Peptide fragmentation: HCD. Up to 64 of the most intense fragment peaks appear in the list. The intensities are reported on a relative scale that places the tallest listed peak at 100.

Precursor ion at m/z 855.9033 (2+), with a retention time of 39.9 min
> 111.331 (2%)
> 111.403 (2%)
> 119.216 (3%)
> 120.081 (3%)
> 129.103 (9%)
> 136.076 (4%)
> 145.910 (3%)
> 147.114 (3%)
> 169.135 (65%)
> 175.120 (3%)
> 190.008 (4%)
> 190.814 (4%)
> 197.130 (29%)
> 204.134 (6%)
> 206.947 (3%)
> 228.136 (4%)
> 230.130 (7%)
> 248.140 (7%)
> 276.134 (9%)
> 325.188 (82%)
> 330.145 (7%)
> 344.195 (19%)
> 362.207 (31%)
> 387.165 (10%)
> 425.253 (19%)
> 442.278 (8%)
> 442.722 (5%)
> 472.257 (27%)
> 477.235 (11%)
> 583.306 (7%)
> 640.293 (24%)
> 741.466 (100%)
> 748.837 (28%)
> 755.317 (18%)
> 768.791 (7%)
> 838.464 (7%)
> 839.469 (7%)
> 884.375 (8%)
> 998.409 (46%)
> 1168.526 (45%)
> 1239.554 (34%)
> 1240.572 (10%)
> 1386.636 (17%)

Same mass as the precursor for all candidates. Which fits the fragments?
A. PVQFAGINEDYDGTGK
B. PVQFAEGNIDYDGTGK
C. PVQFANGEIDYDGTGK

Chosen: A (PVQFAGINEDYDGTGK).

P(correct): 99%
Annotation: 325.188: b3, 169.135: a2, 998.409: y9, 1168.526: y11, 1239.554: y12, 362.207: y4, 197.130: b2, 748.837: y14-H2O^2, 472.257: b4, 640.293: y6, 344.195: y4-H2O, 755.317: y7, 1386.636: y13, 477.235: y5, 276.134: int(QF), 129.103: y1-H2O, 884.375: y8, 248.140: int(QF-CO), 204.134: y2, 228.136: int(VQ), 136.076: immonium Y, 147.114: y1, 120.081: immonium F